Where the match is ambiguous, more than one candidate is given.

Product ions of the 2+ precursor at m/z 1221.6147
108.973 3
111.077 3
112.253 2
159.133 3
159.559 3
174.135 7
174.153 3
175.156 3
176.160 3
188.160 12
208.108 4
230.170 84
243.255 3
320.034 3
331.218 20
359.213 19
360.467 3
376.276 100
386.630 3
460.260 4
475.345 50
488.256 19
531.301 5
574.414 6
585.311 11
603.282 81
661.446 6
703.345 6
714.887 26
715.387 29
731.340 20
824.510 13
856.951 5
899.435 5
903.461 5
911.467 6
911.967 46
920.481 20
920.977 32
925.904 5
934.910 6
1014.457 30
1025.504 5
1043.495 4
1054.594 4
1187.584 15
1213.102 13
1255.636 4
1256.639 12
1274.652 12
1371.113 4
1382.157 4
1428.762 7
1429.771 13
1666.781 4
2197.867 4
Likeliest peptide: [TMT6plex]-EEDQPADRW[Dioxidation]TEYSVVK[TMT6plex] [0.90]
Modifications: a TMT 6/10/11-plex tag on the N-terminus, dioxidation on W9 and a TMT 6/10/11-plex tag on K16; Molecular formula: C101[13C]8H166N24[15N]2O37; Error: +1.3 ppm; Cleavages seen: 12 of 15; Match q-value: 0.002; Organism: Mus musculus
Peak annotations:
108.973 3 n/a
111.077 3 n/a
112.253 2 n/a
159.133 3 n/a
159.559 3 n/a
174.135 7 n/a
174.153 3 n/a
175.156 3 n/a
176.160 3 n/a
188.160 12 n/a
208.108 4 n/a
230.170 84 whole tag
243.255 3 n/a
320.034 3 n/a
331.218 20 a1
359.213 19 b1
360.467 3 n/a
376.276 100 y1
386.630 3 n/a
460.260 4 a2
475.345 50 y2
488.256 19 b2
531.301 5 n/a
574.414 6 y3
585.311 11 n/a
603.282 81 b3
661.446 6 y4
703.345 6 a4
714.887 26 y9++
715.387 29 y9++ isotope
731.340 20 b4
824.510 13 y5
856.951 5 n/a
899.435 5 b6
903.461 5 n/a
911.467 6 y13-H2O++
911.967 46 y13-NH3++
920.481 20 y13++
920.977 32 y13++ isotope
925.904 5 b13-H2O++
934.910 6 b13++
1014.457 30 b7
1025.504 5 n/a
1043.495 4 n/a
1054.594 4 y7
1187.584 15 n/a
1213.102 13 precursor-NH3++
1255.636 4 y8-NH3
1256.639 12 n/a
1274.652 12 n/a
1371.113 4 n/a
1382.157 4 n/a
1428.762 7 y9
1429.771 13 n/a
1666.781 4 n/a
2197.867 4 n/a

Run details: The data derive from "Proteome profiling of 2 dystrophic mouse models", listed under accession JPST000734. Sample: Mus musculus. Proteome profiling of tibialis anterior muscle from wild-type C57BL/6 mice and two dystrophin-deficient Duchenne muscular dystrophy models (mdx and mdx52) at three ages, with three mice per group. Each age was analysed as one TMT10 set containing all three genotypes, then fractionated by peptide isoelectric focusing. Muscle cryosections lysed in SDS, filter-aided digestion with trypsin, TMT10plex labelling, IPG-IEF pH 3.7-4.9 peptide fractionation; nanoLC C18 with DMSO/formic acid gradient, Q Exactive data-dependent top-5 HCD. Experimental condition: strain: C57BL/6 background; material: tibialis anterior muscle; health: mixed: healthy and Duchenne muscular dystrophy models; time: 16 weeks of age; multiplexed genotypes: wild type, mdx, mdx52 (3 mice each); fraction: IEF fraction 25. Enzyme: trypsin. Acquired on Q Exactive with HCD.